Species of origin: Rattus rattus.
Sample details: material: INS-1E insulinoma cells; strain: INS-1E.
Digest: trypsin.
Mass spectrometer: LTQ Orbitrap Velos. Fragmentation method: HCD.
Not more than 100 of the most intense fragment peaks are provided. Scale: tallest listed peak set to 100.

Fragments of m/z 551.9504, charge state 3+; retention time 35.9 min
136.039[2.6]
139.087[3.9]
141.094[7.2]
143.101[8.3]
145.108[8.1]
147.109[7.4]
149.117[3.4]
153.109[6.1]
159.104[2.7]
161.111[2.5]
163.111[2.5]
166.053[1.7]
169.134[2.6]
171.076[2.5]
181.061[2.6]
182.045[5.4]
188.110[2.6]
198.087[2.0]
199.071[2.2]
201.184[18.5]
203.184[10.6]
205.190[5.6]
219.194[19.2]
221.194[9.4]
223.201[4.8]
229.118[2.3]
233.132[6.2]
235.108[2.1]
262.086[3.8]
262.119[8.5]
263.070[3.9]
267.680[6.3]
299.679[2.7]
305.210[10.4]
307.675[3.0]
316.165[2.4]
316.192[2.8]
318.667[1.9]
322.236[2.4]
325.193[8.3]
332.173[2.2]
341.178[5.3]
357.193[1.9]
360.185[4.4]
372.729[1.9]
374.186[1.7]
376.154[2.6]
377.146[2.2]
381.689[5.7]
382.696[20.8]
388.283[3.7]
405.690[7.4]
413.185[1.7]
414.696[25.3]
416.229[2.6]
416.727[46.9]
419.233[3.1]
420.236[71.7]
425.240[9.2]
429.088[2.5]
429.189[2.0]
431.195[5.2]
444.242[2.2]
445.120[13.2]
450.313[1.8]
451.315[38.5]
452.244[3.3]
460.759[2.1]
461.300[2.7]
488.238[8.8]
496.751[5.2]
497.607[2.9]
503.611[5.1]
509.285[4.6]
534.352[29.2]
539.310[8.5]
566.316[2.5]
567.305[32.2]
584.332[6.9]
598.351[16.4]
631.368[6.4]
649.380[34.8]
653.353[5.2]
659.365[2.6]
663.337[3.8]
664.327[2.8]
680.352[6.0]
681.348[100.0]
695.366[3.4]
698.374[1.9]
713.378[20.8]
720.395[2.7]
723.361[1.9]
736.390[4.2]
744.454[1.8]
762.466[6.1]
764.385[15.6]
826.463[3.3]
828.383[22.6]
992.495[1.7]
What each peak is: 451.32 [y1 +K[iTRAQ8plex]]; 598.35 [y2 +M[Oxidation]]; 299.68 [y2++]; 713.38 [y3 +D]; 357.19 [y3++]; 826.46 [y4 +I]; 420.24 [b1 +[iTRAQ8plex]-D]; 567.31 [b2 +F]; 681.35 [b3 +N]; 828.38 [b4 +M[Oxidation]]; 534.35 [y2-CH4SO]; 267.68 [y2-CH4SO++]; 649.38 [y3-CH4SO]; 695.37 [y3-H2O]; 325.19 [y3-CH4SO++]; 762.47 [y4-CH4SO]; 663.34 [b3-H2O]; 664.33 [b3-NH3]; 764.39 [b4-CH4SO]; 992.50 [b6-CH4SO]; 539.31 [a2]; 653.35 [a3]; 376.15 [internal M[Oxidation]ID]; 305.21 [tag ion]
Sequences that fit: {"[iTRAQ8plex]-DFNM[Oxidation]IDM[Oxidation]K[iTRAQ8plex]": 0.99}
PTMs: an iTRAQ 8-plex tag on the N-terminus, oxidation on M4, oxidation on M7 and an iTRAQ 8-plex tag on K8
Formula: C57[13C]14H116N16[15N]2O22S2
Monoisotopic mass: 1652.8363 Da
Precursor mass error: -4.2 ppm
Explained intensity: 51%
Backbone bonds with an ion: 7 of 7
Protein match: DNA-directed RNA polymerase I subunit RPA1 (Polr1a, O54889)
Position in protein: 864-871
Neutral mass: 1652.829 Da
Order not fixed by the main ion series: none